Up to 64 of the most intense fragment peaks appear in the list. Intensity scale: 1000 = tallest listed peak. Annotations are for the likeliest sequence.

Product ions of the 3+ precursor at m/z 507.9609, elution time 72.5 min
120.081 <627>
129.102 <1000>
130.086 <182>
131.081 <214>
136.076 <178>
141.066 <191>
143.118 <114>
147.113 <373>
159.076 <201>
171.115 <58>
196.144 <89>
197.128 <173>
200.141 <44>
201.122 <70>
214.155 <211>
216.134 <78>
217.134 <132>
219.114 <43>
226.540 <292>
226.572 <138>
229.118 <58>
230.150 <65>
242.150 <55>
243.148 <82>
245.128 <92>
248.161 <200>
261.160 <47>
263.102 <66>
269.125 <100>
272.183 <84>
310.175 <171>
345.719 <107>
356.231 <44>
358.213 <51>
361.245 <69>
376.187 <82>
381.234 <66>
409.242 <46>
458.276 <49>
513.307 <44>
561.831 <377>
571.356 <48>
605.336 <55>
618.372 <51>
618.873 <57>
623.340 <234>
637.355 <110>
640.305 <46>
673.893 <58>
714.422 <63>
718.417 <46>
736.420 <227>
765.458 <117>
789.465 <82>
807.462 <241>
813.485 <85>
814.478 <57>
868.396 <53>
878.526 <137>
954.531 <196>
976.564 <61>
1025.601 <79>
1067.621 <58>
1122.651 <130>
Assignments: 120.08 imm. F | 129.10 y1-H2O | 130.09 y1-NH3 | 131.08 a2 | 136.08 imm. Y | 141.07 b2-H2O | 147.11 y1 | 159.08 b2 | 269.13 b3-H2O | 310.18 y2 | 358.21 LPF internal | 409.24 y3 | 513.31 y8(2+) | 561.83 y9(2+) | 618.37 y10(2+) | 618.87 y10(2+)+i | 637.36 y5 | 673.89 y11-NH3(2+) | 714.42 PFLKEV internal | 765.46 y6 | 878.53 y7 | 1025.60 y8 | 1122.65 y9
Best candidate: GTQLPFLKEVVYK, probability 99%
Formula: C73H116N16O19; Monoisotopic mass: 1520.8603 Da; Intensity explained: 53%; Bonds covered: 10 of 12; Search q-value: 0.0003; Protein: Peptide ABC transporter substrate-binding protein (CBS1_06675, A0ABX5QSF3); Location: 241-253; Organism: Fervidobacterium changbaicum; Order not shown by the fragments: G1-T2, E9-V10

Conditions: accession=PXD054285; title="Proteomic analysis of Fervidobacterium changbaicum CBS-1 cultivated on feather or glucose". Organism(s): Fervidobacterium changbaicum. Sample details: strain: CBS-1; genome: CP026721. The digest was prepared with trypsin. The mass spectrometer used for acquisition was Orbitrap Exploris 480.